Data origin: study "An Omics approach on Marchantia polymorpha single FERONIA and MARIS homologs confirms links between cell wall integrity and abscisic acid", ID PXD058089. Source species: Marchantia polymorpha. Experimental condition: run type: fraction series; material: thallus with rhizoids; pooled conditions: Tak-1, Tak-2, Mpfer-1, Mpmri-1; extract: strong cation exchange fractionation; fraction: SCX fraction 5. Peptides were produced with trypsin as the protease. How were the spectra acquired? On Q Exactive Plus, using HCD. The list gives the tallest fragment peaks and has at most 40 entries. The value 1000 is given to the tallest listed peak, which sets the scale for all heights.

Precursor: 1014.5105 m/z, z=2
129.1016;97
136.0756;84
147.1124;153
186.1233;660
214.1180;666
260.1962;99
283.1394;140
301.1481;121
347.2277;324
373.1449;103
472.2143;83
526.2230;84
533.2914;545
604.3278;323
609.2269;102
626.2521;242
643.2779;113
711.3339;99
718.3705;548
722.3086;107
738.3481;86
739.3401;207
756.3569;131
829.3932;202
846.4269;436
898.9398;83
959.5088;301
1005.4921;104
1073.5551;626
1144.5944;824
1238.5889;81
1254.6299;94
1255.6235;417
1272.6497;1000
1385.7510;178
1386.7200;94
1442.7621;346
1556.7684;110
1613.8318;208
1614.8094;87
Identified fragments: 147.1124 = y1+ +K | 260.1962 = y2+ +L | 347.2277 = y3+ +S | 533.2914 = y5+ +GE | 604.3278 = y6+ +A | 718.3705 = y7+ +N | 846.4269 = y8+ +Q | 959.5088 = y9+ +L | 1073.5551 = y10+ +N | 1144.5944 = y11+ +A | 1272.6497 = y12+ +Q | 1442.7621 = y14+ +GI | 1613.8318 = y16+ +GN | 214.1180 = b2+ +NV | 301.1481 = b3+ +S | 472.2143 = b5+ +NG | 643.2779 = b7+ +NG | 756.3569 = b8+ +I | 129.1016 = y1-H2O+ | 1254.6299 = y12-H2O+ | 1255.6235 = y12-NH3+ | 898.9398 = y18-H2O++ | 283.1394 = b3-H2O+ | 626.2521 = b7-NH3+ | 738.3481 = b8-H2O+ | 739.3401 = b8-NH3+ | 186.1233 = a2+ | 1005.4921 = precursor-H2O++ | 373.1449 = internal-SNGN
Hits:
* NVSNGNGIQANLQNAGESLK	secure, 99%
Formula: C82H138N28O32 | Intensity explained: 88% | Bonds covered: 17 of 19 | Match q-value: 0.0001 | Organism: Marchantia polymorpha